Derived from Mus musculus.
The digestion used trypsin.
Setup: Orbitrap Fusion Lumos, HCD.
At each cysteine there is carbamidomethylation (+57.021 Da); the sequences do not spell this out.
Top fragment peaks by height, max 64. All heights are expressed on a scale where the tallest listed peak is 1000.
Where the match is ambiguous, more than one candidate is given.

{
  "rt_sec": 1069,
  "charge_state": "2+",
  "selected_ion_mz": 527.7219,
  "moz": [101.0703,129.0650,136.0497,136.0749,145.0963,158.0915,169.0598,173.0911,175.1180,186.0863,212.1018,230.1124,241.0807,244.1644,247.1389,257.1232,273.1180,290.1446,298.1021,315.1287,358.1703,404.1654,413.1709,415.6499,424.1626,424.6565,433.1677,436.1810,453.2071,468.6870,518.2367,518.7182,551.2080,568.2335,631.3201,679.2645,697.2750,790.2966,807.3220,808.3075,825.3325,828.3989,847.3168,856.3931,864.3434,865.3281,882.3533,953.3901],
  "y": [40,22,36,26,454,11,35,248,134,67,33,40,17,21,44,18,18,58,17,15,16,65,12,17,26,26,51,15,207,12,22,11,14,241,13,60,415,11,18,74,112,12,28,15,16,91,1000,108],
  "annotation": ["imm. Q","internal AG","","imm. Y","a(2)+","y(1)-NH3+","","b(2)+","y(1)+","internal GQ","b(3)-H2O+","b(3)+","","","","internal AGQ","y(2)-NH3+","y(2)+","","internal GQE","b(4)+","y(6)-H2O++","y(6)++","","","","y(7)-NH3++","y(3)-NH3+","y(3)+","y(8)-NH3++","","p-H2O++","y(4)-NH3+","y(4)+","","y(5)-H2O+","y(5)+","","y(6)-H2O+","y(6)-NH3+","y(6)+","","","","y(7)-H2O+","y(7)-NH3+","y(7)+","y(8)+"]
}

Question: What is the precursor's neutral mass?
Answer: First m/z − 1.00728, then × 2: 1053.429 Da.

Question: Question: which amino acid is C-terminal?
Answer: Arginine, symbol R.

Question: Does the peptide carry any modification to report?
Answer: No modification to report.

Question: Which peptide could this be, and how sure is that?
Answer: TAGQEDYDR - confident, 99%

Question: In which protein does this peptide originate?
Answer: Cell division control protein 42 homolog (Cdc42, P60766), residues 58 to 66; number of other genes with the same peptide: 9.

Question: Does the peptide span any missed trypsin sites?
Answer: Zero missed sites.